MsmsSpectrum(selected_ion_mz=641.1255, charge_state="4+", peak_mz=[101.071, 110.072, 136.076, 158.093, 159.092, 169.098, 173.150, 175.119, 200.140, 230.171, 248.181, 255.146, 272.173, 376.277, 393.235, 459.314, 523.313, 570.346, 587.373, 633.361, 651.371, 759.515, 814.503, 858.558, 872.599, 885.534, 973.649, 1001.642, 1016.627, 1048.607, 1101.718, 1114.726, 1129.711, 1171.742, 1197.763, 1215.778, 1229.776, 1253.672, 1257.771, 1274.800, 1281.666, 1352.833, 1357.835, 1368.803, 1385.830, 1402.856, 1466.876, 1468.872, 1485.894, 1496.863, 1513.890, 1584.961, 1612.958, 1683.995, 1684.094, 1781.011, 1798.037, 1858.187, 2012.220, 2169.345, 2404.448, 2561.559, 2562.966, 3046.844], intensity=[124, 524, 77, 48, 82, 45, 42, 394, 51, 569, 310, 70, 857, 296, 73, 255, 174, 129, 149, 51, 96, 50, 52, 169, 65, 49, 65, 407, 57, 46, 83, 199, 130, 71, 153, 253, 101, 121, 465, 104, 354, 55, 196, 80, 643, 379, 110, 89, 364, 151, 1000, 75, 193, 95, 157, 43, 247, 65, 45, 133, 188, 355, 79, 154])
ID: [+229.1629]-RK[+229.1629]DSAIQQQVANLQM[+15.9949]K[+229.1629]
Conf.: confident
Molecular formula: C101[13C]12H196N29[15N]3O32S
Calculated mass: 2560.4728 Da
Backbone bonds with an ion: 12 of 15
Protein match: Cytoplasmic dynein 1 heavy chain 1 (DYNC1H1, Q14204)
Measured neutral mass: 2560.473 Da
Peak labels: 101.071 Imm-Q, 230.171 tag ion, 376.277 y1, 459.314 y2-CH4SO, 523.313 y2, 587.373 y3-CH4SO, 633.361 y3-H2O, 651.371 y3, 814.503 y5-CH4SO, 858.558 b3, 885.534 y6-CH4SO, 1016.627 b5, 1048.607 y7, 1101.718 a6, 1129.711 b6, 1229.776 a7, 1257.771 b7, 1357.835 a8, 1368.803 b8-NH3, 1385.830 b8, 1485.894 a9, 1496.863 b9-NH3, 1513.890 b9, 1584.961 a10, 1612.958 b10, 1683.995 b11, 1781.011 b12-NH3, 1798.037 b12

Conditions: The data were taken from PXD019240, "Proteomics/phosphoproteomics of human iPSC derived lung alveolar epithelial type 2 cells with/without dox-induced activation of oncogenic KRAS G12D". Sample: Homo sapiens. Sample details: strain: iPSC line with NKX2-1 GFP and SFTPC tdTomato reporters; material: iPSC-derived alveolar epithelial type 2 cells; genotype: doxycycline-inducible KRAS G12D in AAVS1; extract: whole proteome; tmt mix: doxycycline vs vehicle. Digestion: trypsin. The peptides were measured on Q Exactive HF-X. Fragments with a clear isotope pattern were recalculated as singly charged ions.